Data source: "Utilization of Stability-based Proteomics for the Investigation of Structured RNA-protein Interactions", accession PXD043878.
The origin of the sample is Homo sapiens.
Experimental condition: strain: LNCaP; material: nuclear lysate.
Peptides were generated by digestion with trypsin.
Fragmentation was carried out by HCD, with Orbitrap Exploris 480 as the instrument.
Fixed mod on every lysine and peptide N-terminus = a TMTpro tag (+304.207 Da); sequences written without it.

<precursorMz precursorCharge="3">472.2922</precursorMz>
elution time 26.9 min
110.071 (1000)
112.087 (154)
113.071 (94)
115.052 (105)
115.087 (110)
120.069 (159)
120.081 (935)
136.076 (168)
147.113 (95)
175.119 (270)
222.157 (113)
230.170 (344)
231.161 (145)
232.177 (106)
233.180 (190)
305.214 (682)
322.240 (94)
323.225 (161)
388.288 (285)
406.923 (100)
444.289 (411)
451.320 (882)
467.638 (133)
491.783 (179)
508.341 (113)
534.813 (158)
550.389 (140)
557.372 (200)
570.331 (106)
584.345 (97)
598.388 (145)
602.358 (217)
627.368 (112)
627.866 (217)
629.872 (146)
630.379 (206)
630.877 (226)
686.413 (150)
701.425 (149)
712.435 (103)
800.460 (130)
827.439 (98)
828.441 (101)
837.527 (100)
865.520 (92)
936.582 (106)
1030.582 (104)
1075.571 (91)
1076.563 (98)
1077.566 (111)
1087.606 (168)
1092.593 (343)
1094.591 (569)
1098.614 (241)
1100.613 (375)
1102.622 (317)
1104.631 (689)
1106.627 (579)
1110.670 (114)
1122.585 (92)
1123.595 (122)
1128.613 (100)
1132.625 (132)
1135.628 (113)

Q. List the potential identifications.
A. REIGGFK (prob. 0.95)

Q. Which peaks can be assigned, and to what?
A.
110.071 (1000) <none>
112.087 (154) <immonium R-NH3>
113.071 (94) <none>
115.052 (105) <none>
115.087 (110) <none>
120.069 (159) <none>
120.081 (935) <immonium F>
136.076 (168) <none>
147.113 (95) <none>
175.119 (270) <none>
222.157 (113) <none>
230.170 (344) <none>
231.161 (145) <b1^2>
232.177 (106) <none>
233.180 (190) <none>
305.214 (682) <cleaved tag>
322.240 (94) <none>
323.225 (161) <none>
388.288 (285) <none>
406.923 (100) <none>
444.289 (411) <none>
451.320 (882) <y1>
467.638 (133) <none>
491.783 (179) <none>
508.341 (113) <none>
534.813 (158) <none>
550.389 (140) <none>
557.372 (200) <none>
570.331 (106) <none>
584.345 (97) <none>
598.388 (145) <y2>
602.358 (217) <none>
627.368 (112) <none>
627.866 (217) <none>
629.872 (146) <none>
630.379 (206) <none>
630.877 (226) <none>
686.413 (150) <b3-NH3>
701.425 (149) <none>
712.435 (103) <y4>
800.460 (130) <b5-NH3>
827.439 (98) <none>
828.441 (101) <none>
837.527 (100) <none>
865.520 (92) <none>
936.582 (106) <none>
1030.582 (104) <none>
1075.571 (91) <none>
1076.563 (98) <none>
1077.566 (111) <none>
1087.606 (168) <none>
1092.593 (343) <none>
1094.591 (569) <none>
1098.614 (241) <none>
1100.613 (375) <none>
1102.622 (317) <none>
1104.631 (689) <none>
1106.627 (579) <none>
1110.670 (114) <none>
1122.585 (92) <none>
1123.595 (122) <none>
1128.613 (100) <none>
1132.625 (132) <none>
1135.628 (113) <none>

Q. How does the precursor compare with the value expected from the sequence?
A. theoretical_mz=472.2936; error=-2.9 ppm.